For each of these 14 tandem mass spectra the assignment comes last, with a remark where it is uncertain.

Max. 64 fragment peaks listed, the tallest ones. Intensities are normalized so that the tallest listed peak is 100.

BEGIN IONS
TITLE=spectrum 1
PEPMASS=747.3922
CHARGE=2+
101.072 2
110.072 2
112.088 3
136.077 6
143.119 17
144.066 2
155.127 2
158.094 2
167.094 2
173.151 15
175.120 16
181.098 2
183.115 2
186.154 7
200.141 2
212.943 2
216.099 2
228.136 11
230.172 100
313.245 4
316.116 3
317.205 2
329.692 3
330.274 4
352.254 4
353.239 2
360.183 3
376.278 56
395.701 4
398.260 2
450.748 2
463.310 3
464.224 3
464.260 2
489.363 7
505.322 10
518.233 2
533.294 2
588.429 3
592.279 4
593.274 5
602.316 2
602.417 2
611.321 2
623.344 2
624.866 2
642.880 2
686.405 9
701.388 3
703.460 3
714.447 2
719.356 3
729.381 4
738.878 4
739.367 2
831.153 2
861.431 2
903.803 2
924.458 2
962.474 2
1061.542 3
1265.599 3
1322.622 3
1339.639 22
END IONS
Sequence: no reliable match

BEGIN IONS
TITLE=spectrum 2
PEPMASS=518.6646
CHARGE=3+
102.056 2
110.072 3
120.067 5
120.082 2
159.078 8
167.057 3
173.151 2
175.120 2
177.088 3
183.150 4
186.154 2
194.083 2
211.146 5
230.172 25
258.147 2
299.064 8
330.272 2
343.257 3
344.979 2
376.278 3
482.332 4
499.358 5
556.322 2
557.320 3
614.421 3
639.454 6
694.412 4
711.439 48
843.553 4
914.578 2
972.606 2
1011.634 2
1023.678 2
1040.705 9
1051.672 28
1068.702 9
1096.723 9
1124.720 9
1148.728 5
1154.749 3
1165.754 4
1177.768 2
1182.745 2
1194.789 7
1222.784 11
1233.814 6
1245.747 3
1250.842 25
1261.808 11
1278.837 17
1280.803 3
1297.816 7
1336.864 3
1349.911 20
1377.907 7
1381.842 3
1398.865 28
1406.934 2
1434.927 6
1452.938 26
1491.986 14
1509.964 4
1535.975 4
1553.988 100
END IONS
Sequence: unassigned

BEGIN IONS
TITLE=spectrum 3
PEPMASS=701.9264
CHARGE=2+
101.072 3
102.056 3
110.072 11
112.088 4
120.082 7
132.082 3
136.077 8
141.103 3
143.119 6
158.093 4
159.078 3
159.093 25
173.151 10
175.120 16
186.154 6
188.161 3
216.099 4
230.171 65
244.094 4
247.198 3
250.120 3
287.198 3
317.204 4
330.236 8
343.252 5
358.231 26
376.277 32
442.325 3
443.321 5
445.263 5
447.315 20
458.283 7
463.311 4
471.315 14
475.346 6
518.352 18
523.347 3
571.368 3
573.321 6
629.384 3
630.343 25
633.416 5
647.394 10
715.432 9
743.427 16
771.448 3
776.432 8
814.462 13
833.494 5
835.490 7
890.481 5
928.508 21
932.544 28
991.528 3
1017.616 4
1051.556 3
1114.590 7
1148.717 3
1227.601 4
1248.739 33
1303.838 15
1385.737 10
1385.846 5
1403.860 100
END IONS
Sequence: [+229.1629]-QLPPNTFK[+229.1629] (prob. 60%)
Assignments: 230.171: tag ion | 376.277: y1 | 932.544: y6 | 358.231: b1 | 471.315: b2 | 330.236: a1 | 835.490: y5 | 120.082: immonium F | 443.321: a2 | 101.072: immonium Q | 523.347: y2

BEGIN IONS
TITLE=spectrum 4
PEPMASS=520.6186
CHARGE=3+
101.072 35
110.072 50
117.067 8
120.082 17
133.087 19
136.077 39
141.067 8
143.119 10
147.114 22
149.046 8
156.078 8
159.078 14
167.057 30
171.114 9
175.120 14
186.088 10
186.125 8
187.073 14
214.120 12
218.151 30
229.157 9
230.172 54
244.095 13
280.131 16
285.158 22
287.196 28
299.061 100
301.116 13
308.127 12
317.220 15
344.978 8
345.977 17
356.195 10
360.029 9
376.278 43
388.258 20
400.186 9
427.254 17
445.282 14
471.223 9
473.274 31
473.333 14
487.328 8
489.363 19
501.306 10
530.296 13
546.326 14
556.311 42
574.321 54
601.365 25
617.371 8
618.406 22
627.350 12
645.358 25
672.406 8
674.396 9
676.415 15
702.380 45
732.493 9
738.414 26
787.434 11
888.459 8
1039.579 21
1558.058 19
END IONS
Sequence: unassigned

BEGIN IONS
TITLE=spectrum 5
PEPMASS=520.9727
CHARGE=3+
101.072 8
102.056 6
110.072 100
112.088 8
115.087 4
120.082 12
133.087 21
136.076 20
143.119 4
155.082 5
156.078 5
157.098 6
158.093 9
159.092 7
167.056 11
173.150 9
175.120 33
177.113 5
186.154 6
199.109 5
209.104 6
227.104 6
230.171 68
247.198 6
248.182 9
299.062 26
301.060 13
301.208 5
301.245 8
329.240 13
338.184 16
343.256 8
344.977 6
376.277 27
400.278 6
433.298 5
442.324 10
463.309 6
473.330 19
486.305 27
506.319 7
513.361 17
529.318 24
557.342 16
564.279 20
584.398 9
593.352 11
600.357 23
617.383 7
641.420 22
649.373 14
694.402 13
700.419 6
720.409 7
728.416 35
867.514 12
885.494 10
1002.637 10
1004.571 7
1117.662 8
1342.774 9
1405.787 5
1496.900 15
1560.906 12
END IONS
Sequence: [+229.1629]-VLAAGPEHAPLTR (prob. 99%)
Share of listed intensity explained: 44%
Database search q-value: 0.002
Assignments: 110.072: immonium H | 230.171: tag ion | 175.120: y1 | 486.305: y4 | 641.420: b5 | 513.361: b3 | 557.342: y5 | 329.240: b1 | 694.402: y6 | 867.514: b7 | 1560.906: parent | 442.324: b2 | 584.398: b4 | 158.093: y1-NH3 | 112.088: immonium R-NH3 | 301.245: a1 | 1004.571: b8 | 102.056: immonium E

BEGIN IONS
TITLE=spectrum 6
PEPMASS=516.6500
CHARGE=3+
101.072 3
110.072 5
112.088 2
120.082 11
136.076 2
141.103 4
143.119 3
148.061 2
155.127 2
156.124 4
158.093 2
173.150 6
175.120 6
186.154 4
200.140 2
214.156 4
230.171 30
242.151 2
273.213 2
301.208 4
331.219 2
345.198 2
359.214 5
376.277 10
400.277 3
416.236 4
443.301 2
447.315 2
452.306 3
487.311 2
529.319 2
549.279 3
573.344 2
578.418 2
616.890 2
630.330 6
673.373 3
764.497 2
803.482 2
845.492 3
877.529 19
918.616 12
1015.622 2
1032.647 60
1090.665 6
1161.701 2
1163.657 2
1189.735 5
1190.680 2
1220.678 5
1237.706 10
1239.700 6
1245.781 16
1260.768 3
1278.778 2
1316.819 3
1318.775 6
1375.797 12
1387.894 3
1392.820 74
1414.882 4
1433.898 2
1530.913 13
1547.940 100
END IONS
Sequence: unknown

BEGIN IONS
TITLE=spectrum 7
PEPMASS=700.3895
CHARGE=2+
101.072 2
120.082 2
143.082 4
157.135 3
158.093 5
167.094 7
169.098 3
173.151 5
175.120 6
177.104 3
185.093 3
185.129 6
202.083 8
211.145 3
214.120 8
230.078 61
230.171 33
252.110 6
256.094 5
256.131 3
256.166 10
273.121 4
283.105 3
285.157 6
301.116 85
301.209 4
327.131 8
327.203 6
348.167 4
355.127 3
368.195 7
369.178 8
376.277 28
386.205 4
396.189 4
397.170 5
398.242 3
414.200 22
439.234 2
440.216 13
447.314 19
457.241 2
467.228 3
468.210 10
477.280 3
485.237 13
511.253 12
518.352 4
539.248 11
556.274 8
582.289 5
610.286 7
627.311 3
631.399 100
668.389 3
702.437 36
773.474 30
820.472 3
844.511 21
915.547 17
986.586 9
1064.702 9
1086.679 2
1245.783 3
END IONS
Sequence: no confident match

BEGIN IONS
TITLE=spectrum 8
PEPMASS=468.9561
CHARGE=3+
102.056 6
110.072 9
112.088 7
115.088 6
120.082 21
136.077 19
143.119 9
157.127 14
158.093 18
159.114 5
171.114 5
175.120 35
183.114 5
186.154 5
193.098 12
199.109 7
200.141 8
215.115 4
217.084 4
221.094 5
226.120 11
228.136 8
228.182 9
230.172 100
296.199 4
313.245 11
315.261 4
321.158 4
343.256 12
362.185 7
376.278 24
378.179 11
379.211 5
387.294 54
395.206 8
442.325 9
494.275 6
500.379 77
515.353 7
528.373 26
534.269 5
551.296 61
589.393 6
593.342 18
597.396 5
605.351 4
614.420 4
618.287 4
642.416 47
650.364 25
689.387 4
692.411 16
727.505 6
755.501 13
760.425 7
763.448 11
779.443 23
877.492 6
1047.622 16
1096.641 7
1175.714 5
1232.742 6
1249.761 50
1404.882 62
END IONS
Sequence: [+229.1629]-IIWALLAYGR (prob. 60%)
Assignments: 230.172: tag ion | 642.416: b3 | 175.120: y1 | 136.077: immonium Y | 158.093: y1-NH3 | 692.411: y6 | 343.256: b1 | 763.448: y7 | 378.179: y3-NH3 | 395.206: y3 | 112.088: immonium R-NH3 | 315.261: a1 | 215.115: y2-NH3 | 614.420: a3

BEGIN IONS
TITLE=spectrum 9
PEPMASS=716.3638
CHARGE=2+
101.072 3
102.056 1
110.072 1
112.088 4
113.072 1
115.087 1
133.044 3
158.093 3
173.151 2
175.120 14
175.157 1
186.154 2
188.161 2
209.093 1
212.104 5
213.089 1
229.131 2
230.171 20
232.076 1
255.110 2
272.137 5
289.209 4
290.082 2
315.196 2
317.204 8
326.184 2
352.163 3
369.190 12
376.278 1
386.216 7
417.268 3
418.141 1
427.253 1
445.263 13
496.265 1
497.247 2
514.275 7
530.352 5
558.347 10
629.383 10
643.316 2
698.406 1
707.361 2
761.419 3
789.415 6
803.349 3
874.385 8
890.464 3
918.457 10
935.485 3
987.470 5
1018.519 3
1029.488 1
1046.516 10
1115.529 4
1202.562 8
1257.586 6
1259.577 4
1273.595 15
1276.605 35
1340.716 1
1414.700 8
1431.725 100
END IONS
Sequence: unknown

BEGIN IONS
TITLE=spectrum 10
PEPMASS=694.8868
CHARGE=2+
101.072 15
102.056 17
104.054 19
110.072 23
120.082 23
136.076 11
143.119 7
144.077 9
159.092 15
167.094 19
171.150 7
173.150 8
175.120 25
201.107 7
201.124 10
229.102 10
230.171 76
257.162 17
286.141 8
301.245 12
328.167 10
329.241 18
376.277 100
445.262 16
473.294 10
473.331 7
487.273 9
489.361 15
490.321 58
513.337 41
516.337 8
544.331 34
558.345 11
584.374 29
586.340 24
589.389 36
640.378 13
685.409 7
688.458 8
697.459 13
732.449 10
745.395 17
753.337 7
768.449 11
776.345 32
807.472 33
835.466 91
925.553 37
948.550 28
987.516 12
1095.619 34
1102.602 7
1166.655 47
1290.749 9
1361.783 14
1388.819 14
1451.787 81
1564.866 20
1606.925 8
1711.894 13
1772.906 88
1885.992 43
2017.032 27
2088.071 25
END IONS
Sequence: no reliable match

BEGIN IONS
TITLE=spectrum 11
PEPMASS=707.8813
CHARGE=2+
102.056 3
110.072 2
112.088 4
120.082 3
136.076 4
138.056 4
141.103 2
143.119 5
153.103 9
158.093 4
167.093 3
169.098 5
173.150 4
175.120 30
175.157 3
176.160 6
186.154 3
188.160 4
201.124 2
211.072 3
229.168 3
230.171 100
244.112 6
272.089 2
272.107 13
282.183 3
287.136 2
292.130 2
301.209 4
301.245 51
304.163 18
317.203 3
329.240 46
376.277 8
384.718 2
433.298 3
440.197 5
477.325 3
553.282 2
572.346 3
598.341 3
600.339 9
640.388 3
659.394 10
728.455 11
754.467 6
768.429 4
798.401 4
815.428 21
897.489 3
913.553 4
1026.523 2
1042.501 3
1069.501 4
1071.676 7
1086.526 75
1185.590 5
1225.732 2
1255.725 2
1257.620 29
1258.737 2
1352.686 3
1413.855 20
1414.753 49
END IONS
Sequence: no reliable match

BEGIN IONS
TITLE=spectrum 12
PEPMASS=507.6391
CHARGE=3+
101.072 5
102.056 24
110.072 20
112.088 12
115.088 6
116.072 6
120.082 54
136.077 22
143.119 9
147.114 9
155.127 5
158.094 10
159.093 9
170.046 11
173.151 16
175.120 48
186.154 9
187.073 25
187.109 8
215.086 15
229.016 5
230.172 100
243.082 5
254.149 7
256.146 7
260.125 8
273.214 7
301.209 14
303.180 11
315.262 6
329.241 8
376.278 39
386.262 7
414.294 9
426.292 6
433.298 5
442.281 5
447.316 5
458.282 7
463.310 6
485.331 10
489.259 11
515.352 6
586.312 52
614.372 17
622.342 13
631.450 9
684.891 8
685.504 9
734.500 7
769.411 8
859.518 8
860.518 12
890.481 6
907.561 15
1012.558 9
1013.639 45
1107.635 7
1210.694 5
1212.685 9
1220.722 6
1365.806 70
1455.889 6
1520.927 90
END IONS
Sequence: unknown

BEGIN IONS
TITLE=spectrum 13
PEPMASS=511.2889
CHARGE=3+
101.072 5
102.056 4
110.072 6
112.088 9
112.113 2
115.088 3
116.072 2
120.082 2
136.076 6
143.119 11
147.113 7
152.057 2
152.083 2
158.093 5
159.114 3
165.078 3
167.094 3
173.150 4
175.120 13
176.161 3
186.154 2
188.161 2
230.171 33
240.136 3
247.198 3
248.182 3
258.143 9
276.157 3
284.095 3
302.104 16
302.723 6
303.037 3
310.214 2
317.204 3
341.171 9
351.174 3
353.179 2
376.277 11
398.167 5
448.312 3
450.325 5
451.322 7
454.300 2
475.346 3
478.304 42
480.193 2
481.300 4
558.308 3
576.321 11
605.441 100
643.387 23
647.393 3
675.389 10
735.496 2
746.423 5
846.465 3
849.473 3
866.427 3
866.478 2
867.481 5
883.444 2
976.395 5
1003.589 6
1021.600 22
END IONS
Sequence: no confident match

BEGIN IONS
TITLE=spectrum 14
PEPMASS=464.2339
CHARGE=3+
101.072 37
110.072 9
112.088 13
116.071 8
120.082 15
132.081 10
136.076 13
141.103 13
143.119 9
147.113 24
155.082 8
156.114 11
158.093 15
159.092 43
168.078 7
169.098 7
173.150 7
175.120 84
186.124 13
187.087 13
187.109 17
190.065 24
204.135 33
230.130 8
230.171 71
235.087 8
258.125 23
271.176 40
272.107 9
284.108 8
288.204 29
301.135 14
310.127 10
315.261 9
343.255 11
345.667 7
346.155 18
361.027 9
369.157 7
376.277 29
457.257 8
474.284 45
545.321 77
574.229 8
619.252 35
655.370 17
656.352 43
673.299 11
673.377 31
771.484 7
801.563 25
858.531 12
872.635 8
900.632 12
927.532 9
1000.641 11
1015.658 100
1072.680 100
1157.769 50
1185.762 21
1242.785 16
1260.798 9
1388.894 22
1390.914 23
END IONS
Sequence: no reliable match

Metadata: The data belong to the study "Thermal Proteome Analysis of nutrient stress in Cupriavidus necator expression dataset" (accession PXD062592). Source organism: Cupriavidus necator H16. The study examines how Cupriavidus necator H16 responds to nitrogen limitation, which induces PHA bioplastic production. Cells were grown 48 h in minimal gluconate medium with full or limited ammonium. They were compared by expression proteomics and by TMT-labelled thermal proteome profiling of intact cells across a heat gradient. Digestion was done with trypsin. The spectra were recorded on Q Exactive. The peak lists were processed by MaxQuant, which moves fragments of known charge to their 1+ m/z.